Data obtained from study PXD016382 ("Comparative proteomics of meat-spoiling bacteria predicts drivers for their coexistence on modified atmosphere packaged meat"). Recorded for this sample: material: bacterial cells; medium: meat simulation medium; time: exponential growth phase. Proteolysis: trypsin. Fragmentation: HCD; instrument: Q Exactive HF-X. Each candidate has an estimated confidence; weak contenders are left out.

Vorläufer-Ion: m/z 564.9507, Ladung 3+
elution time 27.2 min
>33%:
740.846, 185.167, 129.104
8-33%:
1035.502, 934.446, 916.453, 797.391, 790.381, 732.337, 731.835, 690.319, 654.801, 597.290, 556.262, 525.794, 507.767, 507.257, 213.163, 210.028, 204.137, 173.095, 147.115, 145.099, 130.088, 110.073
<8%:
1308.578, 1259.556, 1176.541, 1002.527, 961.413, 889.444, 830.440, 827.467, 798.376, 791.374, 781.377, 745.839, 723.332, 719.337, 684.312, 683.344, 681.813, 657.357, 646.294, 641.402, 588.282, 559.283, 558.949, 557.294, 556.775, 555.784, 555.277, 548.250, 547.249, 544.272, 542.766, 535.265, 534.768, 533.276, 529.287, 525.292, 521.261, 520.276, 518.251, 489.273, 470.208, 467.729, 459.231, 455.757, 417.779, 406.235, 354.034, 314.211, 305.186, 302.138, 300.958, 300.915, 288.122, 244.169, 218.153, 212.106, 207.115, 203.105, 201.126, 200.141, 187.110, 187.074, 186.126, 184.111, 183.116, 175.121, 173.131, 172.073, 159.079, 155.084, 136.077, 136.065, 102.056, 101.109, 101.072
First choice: IVTADGTTHNYNTTGK (prob. 99%)
Chemical formula: C71H113N21O27; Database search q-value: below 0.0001; Precursor neutral mass: 1691.830 Da
Ion assignments:
mz,ion
101.109,immonium K
110.073,immonium H
129.104,y1-H2O+
130.088,y1-NH3+
136.077,immonium Y
145.099,int(TA-CO)
147.115,y1+
155.084,int(TA-H2O)
159.079,int(GT)
173.095,int(TA)
173.131,int(VT-CO)
183.116,int(VT-H2O)
185.167,a2+
186.126,y2-H2O+
187.074,int(AD)
187.110,y2-NH3+
201.126,int(VT)
203.105,int(TT)
204.137,y2+
213.163,b2+
288.122,int(TAD)
305.186,y3+
314.211,b3+
406.235,y4+
467.729,y8++
518.251,y9++
520.276,y5+
557.294,b6+
558.949,p-H2O+++
559.283,p-NH3+++
588.282,y11-H2O++
597.290,y11++
646.294,y12-NH3++
654.801,y12++
681.813,y13-NH3++
683.344,y6+
690.319,y13++
731.835,y14-H2O++
732.337,y14-NH3++
740.846,y14++
781.377,y15-H2O++
790.381,y15++
797.391,y7+
934.446,y8+
1035.502,y9+
1176.541,y11-NH3+